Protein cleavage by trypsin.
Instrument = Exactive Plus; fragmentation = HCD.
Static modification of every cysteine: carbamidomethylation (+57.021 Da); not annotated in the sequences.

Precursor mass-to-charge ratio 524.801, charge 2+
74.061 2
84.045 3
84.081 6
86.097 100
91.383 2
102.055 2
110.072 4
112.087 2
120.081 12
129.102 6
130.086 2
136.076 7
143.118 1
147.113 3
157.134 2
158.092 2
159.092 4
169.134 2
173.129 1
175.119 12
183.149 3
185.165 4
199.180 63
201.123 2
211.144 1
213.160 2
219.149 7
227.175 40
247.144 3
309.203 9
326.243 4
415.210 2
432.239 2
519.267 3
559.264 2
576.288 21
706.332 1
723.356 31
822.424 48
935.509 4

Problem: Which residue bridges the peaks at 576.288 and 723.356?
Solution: Spacing 147.068 -> phenylalanine (F), residue mass 147.068.

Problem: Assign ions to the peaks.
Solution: 175.119 y1+ +R | 432.239 y3+ +WA | 519.267 y4+ +S | 576.288 y5+ +G | 723.356 y6+ +F | 822.424 y7+ +V | 935.509 y8+ +I | 227.175 b2+ +II | 326.243 b3+ +V | 158.092 y1-NH3+ | 415.210 y3-NH3+ | 559.264 y5-NH3+ | 706.332 y6-NH3+ | 199.180 a2+ | 185.165 int(IV-CO) | 213.160 int(IV) | 219.149 int(VF-CO) | 247.144 int(VF) | 86.097 imm L/I | 112.087 imm R-NH3 | 120.081 imm F | 159.092 imm W

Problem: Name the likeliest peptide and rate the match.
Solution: IIVFGSWAR, 0.99

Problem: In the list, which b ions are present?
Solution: b2 and b3.

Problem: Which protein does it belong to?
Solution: DNA polymerase, beta-like region (Moth_1577, Q2RI55), residues 22 to 30 (shared; other genes: 1).